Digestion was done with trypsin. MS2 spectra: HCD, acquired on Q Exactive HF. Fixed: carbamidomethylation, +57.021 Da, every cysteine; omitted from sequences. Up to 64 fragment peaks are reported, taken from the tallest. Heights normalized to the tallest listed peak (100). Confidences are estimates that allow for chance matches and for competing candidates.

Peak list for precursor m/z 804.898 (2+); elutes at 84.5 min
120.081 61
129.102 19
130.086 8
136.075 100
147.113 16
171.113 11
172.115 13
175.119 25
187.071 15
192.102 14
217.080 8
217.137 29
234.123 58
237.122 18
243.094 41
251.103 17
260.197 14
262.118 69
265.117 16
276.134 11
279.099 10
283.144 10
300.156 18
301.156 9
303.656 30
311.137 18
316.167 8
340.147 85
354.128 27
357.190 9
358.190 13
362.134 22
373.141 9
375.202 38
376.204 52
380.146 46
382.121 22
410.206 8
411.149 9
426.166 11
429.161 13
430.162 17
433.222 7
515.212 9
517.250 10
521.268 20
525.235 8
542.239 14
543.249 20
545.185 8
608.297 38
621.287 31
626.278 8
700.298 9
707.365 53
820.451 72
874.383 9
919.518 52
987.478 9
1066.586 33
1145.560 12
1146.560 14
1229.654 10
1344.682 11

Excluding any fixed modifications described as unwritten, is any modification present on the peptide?
Negative.

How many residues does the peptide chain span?
14 amino acid residues.

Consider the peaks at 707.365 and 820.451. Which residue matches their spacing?
Difference 113.086, in line with leucine or isoleucine (L/I) (residue mass 113.084).

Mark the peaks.
immonium F	120.081
immonium Y	136.075
y1	175.119
a2	237.122
b2	265.117
b3-H2O	362.134
b3	380.146
YFV internal	410.206
DYF internal	426.166
y5	521.268
DYFV internal	525.235
y6	608.297
y7	707.365
y8	820.451
y9	919.518
y10	1066.586
b10	1145.560
b10 iso1	1146.560
y11	1229.654
y12	1344.682

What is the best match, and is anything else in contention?
YTDYFVIVSGTSTR [99%]

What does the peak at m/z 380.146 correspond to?
At m/z 380.146: b3, corresponding to the first 3 residues (YTD), charge 1+.

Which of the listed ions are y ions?
y1, y5, y6, y7, y8, y9, y10, y11 and y12.

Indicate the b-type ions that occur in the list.
b2, b3 and b10.

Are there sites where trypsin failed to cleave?
No, none.